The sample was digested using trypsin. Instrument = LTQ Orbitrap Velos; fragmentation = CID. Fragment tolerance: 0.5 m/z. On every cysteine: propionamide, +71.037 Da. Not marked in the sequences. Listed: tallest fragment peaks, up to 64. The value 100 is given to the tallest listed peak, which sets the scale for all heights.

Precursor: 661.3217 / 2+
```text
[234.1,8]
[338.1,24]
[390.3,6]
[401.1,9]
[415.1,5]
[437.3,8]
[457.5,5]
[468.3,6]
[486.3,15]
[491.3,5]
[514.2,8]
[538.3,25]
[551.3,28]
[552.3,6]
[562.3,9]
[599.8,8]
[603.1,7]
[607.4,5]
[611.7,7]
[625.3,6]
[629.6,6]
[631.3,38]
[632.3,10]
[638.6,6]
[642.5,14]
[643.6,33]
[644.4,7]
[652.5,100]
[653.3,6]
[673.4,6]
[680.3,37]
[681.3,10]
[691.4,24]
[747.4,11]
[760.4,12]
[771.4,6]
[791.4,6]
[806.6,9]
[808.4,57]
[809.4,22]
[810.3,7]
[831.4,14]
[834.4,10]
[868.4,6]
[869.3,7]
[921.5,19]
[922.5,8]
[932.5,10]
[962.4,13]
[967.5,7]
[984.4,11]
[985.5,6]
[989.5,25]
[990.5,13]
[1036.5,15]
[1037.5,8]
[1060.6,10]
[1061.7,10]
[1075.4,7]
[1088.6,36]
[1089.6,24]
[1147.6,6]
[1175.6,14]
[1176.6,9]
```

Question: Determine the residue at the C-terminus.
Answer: R = arginine.

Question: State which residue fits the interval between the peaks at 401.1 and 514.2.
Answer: With a residue mass of 113.1, leucine or isoleucine (L/I) matches the gap of 113.1.

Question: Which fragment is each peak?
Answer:
- 338.1: y2 +YR
- 437.3: y3 +V
- 551.3: y4 +N
- 680.3: y5 +E
- 808.4: y6 +Q
- 921.5: y7 +L
- 1036.5: y8 +D
- 401.1: b4
- 514.2: b5 +L
- 771.4: b7 +QE
- 984.4: b9 +NV
- 791.4: y6-17
- 625.3: b6-17
- 868.4: b8-17
- 967.5: b9-17
- 486.3: a5
- 652.5: prec-18^2
- 552.3: y4 M+1
- 681.3: y5 M+1
- 809.4: y6 M+1
- 922.5: y7 M+1
- 985.5: b9 M+1
- 1037.5: y8 M+1

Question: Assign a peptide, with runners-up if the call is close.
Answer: VGEDLQENVYR - 0.99

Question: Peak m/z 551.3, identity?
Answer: m/z: 551.3 | Ion: y4 | Description: the last 4 residues (NVYR), charge 1+

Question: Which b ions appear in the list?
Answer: b4, b5, b7 and b9.

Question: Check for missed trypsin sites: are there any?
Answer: Missed sites: 0.

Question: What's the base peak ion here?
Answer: Peak at m/z 652.5, assigned prec-18^2: the whole peptide after loss of water.